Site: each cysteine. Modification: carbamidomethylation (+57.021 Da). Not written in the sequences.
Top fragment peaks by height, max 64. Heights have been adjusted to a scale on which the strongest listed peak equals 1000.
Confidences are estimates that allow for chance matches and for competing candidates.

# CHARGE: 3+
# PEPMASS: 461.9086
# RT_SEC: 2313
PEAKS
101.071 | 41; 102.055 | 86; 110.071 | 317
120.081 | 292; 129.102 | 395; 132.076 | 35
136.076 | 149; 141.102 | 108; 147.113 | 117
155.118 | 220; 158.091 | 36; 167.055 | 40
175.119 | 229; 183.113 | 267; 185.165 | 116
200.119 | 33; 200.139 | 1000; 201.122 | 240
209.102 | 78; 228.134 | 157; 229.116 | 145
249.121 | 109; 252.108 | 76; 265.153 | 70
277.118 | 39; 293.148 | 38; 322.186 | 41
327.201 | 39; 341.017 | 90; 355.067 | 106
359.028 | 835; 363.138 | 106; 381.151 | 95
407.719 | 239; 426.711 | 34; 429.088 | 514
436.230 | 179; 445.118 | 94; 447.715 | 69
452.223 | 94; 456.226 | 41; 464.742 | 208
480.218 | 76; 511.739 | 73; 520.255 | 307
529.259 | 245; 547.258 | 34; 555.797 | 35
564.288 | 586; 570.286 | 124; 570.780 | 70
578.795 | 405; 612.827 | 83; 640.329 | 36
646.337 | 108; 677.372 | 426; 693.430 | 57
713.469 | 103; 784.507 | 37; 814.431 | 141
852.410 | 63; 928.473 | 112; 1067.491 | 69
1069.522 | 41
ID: NLVENHIQNFR, probability 0.99
Mods: none
Molecular formula: C60H94N20O18
Theoretical neutral mass: 1382.7055 Da
Precursor mass error: -1.1 ppm
From protein: Dolichyl-diphosphooligosaccharide--protein glycosyltransferase subunit 1 (100116460, A0A7M7J4Z7)
Location: 410-420
Taxon: Nasonia vitripennis
Ions assigned:
imm(Q): 101.071
imm(E): 102.055
imm(H): 110.071
imm(F): 120.081
y1-NH3: 158.091
y1: 175.119
a2: 200.139
VE-CO internal: 201.122
b2: 228.134
VE internal: 229.116
NH internal: 252.108
y2: 322.186
b3: 327.201
ENH-H2O internal: 363.138
ENH internal: 381.151
y6++: 407.719
y3: 436.230
y7++: 464.742
VENH internal: 480.218
y8-H2O++: 520.255
y8++: 529.259
y4-NH3: 547.258
y4: 564.288
b5: 570.286
y9++: 578.795
y5: 677.372
y6: 814.431
y7: 928.473

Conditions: Sample from Nasonia vitripennis. Enzyme: trypsin. The measurements were made on Q Exactive HF.